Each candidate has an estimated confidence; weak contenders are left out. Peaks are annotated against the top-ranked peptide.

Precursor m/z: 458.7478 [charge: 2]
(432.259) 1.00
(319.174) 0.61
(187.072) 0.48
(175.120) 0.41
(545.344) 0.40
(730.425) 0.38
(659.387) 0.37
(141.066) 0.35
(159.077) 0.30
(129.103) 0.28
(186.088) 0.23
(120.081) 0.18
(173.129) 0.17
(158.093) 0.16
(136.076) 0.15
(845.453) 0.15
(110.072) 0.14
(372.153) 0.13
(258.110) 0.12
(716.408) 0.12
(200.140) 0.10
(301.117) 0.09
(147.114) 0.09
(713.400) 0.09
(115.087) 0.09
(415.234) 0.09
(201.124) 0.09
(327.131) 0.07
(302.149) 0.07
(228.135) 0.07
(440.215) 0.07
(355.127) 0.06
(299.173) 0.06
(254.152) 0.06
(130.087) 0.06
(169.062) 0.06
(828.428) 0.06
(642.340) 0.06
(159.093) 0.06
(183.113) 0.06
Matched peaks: y1 at 147.114; y3 at 432.259; y4 at 545.344; y5 at 659.387; b2 at 258.110; b3 at 372.153; y1-18 at 129.103; y1-17 at 130.087; y3-17 at 415.234; b3-17 at 355.127
Call: EQNLREK
ID confidence: low
Could also be: EAGNIKER - very low
More than one peptide fits the precursor and some of the fragments.
Measured neutral mass: 915.481 Da

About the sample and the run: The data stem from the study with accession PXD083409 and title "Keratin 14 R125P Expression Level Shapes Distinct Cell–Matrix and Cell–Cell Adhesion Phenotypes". Organism: Homo sapiens. Recorded for this sample: material: integrin adhesion complexes from keratinocytes; time: 72 h culture; extract: DTBP-crosslinked integrin adhesion complex isolation, in-gel trypsin digestion. Protease used: trypsin. Run on Q Exactive HF.